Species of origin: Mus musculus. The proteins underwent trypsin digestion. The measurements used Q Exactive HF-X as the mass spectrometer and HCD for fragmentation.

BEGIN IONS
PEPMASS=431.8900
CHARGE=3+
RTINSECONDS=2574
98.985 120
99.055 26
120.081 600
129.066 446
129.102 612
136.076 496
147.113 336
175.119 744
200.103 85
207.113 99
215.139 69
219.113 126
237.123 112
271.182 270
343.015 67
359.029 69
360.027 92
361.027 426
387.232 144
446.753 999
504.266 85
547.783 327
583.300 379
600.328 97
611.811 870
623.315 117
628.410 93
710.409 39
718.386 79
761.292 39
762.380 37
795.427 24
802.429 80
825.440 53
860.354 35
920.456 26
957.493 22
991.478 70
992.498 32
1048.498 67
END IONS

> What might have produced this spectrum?
AGASDIRGYLDR (almost certain)

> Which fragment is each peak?
y1 175.12
y5 623.32
y7(2+) 446.75
y8(2+) 504.27
y9(2+) 547.78
y10(2+) 583.30
y11(2+) 611.81
b2 129.07
b3 200.10
Y immonium 136.08

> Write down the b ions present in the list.
b2 and b3.